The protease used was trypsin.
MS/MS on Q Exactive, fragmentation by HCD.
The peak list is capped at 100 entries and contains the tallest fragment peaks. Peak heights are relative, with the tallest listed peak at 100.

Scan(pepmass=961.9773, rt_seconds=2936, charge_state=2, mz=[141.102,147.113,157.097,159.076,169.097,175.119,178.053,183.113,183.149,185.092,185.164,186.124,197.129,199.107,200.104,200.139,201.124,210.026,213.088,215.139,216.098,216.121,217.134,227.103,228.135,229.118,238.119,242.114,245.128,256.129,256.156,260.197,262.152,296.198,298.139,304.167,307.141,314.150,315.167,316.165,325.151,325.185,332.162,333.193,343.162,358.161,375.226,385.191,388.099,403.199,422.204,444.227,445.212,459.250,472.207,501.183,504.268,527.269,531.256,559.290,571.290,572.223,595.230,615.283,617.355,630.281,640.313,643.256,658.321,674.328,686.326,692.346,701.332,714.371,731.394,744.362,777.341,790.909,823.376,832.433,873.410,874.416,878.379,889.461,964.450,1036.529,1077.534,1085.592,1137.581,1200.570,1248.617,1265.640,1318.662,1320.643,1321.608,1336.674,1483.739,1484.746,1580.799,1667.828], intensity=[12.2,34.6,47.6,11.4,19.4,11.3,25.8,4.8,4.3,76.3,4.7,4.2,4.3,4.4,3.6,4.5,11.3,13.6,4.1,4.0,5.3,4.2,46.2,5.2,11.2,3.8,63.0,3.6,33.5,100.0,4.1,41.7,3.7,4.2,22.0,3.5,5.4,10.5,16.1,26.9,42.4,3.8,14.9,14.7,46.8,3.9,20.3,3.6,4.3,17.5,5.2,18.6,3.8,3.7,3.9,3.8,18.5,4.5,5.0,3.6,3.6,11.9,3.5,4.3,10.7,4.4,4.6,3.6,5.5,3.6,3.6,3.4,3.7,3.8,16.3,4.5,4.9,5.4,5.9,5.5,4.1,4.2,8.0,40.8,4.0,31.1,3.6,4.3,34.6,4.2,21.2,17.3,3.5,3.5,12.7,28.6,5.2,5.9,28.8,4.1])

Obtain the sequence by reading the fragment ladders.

The precursor ion at m/z 961.9773 carries charge 2+, so its neutral mass is 1921.940 Da.

y series, C-terminal end first, starting from the mass of water plus a proton (19.018):
y1 147.113: +128.095 = K
y2 260.197: +113.084 = L/I
y3 375.226: +115.029 = D
y4 504.268: +129.042 = E
y5 617.355: +113.087 = L/I
y6 731.394: +114.039 = N
y8 889.461: +158.067 = a gap (could be A + S, or G + T, in either order)
y9 1036.529: +147.068 = F
y10 1137.581: +101.052 = T
y11 1265.640: +128.059 = Q
y12 1336.674: +71.034 = A
y13 1483.739: +147.065 = F
y14 1580.799: +97.060 = P
y15 1667.828: +87.029 = S
What is left from the last y ion to MH+: 255.12 = an unresolved gap

The b series goes from the N-terminus, and its starting value is a proton (1.007):
b2 185.092: +184.085 = a gap (could be P + S, in either order)
b3 256.129: +71.037 = A
b4 343.162: +87.033 = S
b(n) 658.321: +315.159 = an unresolved gap

What the steps support is [184.085]ASPFAQTF[158.067]NLEDLK; they leave the rest open. L = Leu or Ile.

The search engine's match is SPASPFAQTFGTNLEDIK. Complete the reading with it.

Gap 184.085 -> SP (184.085)
Gap 158.067 -> GT (158.069)
The whole peptide comes to 1921.942 Da, against 1921.940 measured.

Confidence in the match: 99%
Fragment matches: 256.13 -> b3 | 185.09 -> b2 | 238.12 -> b3-H2O | 157.10 -> a2 | 343.16 -> b4 | 217.13 -> int PF-CO | 325.15 -> b4-H2O | 260.20 -> y2 | 889.46 -> y8 | 1137.58 -> y10 | 147.11 -> y1 | 245.13 -> int PF | 1036.53 -> y9 | 1580.80 -> y14 | 1336.67 -> y12 | 316.17 -> int PFA | 1248.62 -> y11-NH3 | 375.23 -> y3 | 169.10 -> int PA | 444.23 -> int PFAQ | 504.27 -> y4 | 403.20 -> int ASPF | 1265.64 -> y11 | 731.39 -> y6 | 315.17 -> a4 | 332.16 -> int SPF | 141.10 -> int PA-CO | 159.08 -> int AS | 201.12 -> int DI-CO | 228.14 -> a3 | 617.36 -> y5 | 314.15 -> int SPF-H2O | 1484.75 -> y13 13C | 658.32 -> b7 | 790.91 -> y14++ | 216.10 -> int TN | 1483.74 -> y13 | 422.20 -> b5-H2O | 640.31 -> b7-H2O | 1667.83 -> y15 | 358.16 -> int LED | 472.21 -> int NLED | 229.12 -> int DI | 714.37 -> y6-NH3 | 200.10 -> int AQ | 571.29 -> int PASPFA | 1318.66 -> y12-H2O | 692.35 -> int PFAQTF